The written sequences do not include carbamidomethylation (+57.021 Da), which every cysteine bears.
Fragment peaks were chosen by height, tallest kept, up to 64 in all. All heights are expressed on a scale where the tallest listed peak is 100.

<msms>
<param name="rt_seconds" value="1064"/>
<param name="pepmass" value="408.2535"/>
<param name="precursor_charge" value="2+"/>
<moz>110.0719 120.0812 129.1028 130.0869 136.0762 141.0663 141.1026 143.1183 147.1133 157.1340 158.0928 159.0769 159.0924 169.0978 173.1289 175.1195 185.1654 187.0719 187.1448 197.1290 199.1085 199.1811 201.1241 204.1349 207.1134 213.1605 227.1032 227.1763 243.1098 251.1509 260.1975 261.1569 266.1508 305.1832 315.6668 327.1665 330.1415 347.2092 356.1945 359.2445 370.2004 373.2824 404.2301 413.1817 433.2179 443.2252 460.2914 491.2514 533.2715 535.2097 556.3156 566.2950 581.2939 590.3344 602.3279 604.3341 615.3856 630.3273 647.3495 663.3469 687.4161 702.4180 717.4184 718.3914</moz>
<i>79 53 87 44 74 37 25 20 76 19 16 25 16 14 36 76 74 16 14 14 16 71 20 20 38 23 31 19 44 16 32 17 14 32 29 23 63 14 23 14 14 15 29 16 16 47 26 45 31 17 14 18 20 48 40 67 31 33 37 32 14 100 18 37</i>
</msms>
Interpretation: QNSLILK
Certainty: 0.30
Alternatives: QNSILIK (0.30)
These differ only by I and L, which have the same mass.
Precursor neutral mass: 814.492 Da
Fragment annotation for the leading candidate:
- 147.1133: y1 +K
- 260.1975: y2 +L
- 373.2824: y3 +I
- 243.1098: b2 +QN
- 330.1415: b3 +S
- 443.2252: b4 +L
- 556.3156: b5 +I
- 129.1028: y1-H2O
- 130.0869: y1-NH3

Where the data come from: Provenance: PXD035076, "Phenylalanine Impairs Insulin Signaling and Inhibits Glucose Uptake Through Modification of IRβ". The sample analysed here came from Homo sapiens. Conditions of this sample: strain: HepG2; material: cells; genotype: ectopic expression of FLAG-tagged insulin receptor; extract: anti-FLAG immunoprecipitation of insulin receptor, on-bead trypsin digest. The protein sample was treated with trypsin for digestion. Mass spectrometer: Orbitrap Fusion Lumos. Fragmentation method: HCD.